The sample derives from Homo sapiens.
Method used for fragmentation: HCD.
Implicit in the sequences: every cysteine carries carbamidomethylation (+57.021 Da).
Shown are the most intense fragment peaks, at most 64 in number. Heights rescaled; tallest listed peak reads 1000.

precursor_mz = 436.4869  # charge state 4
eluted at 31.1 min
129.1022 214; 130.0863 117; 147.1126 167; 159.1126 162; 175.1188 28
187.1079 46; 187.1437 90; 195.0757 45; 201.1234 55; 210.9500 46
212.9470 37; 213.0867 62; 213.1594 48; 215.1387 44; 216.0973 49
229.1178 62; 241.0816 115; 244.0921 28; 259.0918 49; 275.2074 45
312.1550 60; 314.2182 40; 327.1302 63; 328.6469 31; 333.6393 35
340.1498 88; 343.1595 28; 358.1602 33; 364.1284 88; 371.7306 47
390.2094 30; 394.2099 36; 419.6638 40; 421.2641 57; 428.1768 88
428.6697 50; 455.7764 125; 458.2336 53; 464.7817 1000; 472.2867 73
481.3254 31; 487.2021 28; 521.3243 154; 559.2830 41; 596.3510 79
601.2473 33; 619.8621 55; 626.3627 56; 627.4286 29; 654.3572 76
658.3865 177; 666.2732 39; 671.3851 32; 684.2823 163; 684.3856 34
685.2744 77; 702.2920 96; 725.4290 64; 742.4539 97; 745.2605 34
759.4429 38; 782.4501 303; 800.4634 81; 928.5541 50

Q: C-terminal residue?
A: It is lysine (K).

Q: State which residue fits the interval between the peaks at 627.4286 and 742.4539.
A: It works out to 115.0253, which fits aspartate (D) (residue mass 115.0269).

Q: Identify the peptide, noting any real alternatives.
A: EEVENTISVDRPVKK
Match probability: 0.99

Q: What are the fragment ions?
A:
mz,ion
147.1126,y1
275.2074,y2
627.4286,y5
314.2182,y5^2+
742.4539,y6
371.7306,y6^2+
421.2641,y7^2+
928.5541,y8
464.7817,y8^2+
521.3243,y9^2+
259.0918,b2
358.1602,b3
487.2021,b4
601.2473,b5
702.2920,b6
129.1022,y1-H2O
130.0863,y1-NH3
725.4290,y6-NH3
455.7764,y8-H2O^2+
619.8621,y11-H2O^2+
684.3856,y12-H2O^2+
241.0816,b2-H2O
340.1498,b3-H2O
684.2823,b6-H2O
159.1126,int SV-CO
187.1079,int SV
187.1437,int TI-CO
201.1234,int IS
215.1387,int TI
216.0973,int NT
229.1178,int EV
244.0921,int EN
343.1595,int VEN
458.2336,int SVDR
481.3254,int RPVK

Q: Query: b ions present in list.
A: b2, b3, b4, b5 and b6.